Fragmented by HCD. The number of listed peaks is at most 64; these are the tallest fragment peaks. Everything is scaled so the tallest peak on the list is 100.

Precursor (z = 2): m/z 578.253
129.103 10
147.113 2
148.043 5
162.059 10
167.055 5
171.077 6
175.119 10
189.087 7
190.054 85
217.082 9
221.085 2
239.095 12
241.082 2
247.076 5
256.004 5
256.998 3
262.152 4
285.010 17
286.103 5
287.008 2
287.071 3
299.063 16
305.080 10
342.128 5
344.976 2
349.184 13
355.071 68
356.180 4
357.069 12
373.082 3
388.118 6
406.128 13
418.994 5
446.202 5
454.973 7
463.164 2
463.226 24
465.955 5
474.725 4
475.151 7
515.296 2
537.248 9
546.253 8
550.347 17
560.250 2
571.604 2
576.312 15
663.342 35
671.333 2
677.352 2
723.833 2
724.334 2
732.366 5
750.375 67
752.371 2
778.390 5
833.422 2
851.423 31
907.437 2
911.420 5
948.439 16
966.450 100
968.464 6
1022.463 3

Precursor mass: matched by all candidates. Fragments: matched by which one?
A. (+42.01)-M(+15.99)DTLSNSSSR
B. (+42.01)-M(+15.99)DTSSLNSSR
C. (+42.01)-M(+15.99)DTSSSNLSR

(B)
b and y ions matched in the spectrum: 9 for A, 12 for B and 10 for C.

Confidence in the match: very strong
Identified fragments:
ion	m/z
a1	162.06
int(TS-H2O)	171.08
y1	175.12
int(TS)	189.09
b1	190.05
int(DT)	217.08
b2-CH4SO	241.08
y2	262.15
b2-H2O	287.07
b2	305.08
b3-CH4SO	342.13
y3	349.18
b3-H2O	388.12
b3	406.13
y4-NH3	446.20
y4	463.23
y9-H2O++	474.73
b4-H2O	475.15
prec-CH4SO++	546.25
y5	576.31
y6	663.34
y7-H2O	732.37
y7	750.38
y8	851.42
y9-H2O	948.44
y9	966.45